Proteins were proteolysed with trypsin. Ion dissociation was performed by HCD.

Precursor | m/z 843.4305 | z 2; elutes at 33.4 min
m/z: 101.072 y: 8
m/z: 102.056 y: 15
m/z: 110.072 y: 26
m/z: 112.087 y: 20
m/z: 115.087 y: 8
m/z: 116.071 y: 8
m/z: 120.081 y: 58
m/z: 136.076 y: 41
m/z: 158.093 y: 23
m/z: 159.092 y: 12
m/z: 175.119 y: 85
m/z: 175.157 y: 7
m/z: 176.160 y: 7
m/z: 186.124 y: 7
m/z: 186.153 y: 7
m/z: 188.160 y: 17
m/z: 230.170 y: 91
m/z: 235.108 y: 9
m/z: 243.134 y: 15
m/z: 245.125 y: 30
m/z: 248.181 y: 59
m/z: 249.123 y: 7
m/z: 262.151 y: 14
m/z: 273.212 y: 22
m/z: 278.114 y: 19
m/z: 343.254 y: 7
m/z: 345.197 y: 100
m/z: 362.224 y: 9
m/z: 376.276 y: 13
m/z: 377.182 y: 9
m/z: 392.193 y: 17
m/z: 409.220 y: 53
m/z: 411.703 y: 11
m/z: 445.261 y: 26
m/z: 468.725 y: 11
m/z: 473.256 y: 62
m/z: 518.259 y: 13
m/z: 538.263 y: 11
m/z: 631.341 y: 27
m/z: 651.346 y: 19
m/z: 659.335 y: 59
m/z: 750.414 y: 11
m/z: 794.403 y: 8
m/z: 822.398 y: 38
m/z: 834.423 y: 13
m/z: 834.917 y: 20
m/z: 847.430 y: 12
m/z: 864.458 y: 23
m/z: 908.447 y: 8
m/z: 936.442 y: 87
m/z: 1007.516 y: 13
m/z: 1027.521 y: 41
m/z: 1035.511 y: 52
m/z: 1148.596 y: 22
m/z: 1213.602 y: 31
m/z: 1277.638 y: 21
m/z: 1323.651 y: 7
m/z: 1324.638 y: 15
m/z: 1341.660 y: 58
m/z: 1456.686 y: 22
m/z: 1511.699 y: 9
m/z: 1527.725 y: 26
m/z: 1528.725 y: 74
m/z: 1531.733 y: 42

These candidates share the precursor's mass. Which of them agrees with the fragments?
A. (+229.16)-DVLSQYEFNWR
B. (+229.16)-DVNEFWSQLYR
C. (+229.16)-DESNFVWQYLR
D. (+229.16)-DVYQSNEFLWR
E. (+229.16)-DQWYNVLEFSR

Selected: E, (+229.16)-DQWYNVLEFSR. Count of matched b and y ions: 3 for A, 4 for B, 5 for C, 3 for D and 18 for E.

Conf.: 99%
Peak assignments: 175.119: y1, 262.151: y2, 409.220: y3, 538.263: y4, 651.346: y5, 750.414: y6, 864.458: y7, 1027.521: y8, 1213.602: y9, 1341.660: y10, 345.197: b1, 473.256: b2, 659.335: b3, 822.398: b4, 936.442: b5, 1035.511: b6, 1148.596: b7, 1277.638: b8, 158.093: y1-NH3, 245.125: y2-NH3, 392.193: y3-NH3, 847.430: y7-NH3, 1323.651: y10-H2O, 1324.638: y10-NH3, 445.261: a2, 631.341: a3, 794.403: a4, 908.447: a5, 1007.516: a6, 834.423: precursor-H2O++, 834.917: precursor-NH3++, 235.108: internal-FS, 243.134: internal-LE, 278.114: internal-YN, 377.182: internal-YNV, 101.072: immonium Q, 102.056: immonium E, 112.087: immonium R-NH3, 120.081: immonium F, 136.076: immonium Y, 159.092: immonium W, 230.170: tag ion